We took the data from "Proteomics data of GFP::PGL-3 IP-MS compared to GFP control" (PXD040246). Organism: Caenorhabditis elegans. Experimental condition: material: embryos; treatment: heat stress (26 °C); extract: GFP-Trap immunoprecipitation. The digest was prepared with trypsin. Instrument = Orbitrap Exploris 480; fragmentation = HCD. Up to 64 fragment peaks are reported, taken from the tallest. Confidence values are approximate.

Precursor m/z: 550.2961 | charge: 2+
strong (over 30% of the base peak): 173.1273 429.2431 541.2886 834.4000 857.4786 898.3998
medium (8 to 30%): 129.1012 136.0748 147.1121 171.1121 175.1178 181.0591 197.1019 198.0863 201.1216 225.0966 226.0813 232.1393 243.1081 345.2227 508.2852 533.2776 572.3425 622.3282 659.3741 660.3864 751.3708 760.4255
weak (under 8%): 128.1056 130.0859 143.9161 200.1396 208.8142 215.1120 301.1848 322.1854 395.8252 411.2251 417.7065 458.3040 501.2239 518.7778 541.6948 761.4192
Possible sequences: {"QNPTSNLIGR": "very strong, 99%"}
Mods: none
Error: -0.5 ppm
Share of listed intensity explained: 49%
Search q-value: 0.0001
Source protein: Mitochondrial 2-oxodicarboxylate carrier (slc-25a21, O62347)
Location: 191-200
Observed mass: 1098.578 Da
Order taken from the database: Q1-N2
Explained peaks: 171.1121 (int IG), 175.1178 (y1), 215.1120 (a2), 225.0966 (b2-18), 226.0813 (b2-17), 232.1393 (y2), 243.1081 (b2), 345.2227 (y3), 429.2431 (y8^2), 458.3040 (y4), 541.2886 (parent-18^2), 572.3425 (y5), 659.3741 (y6), 760.4255 (y7), 857.4786 (y8)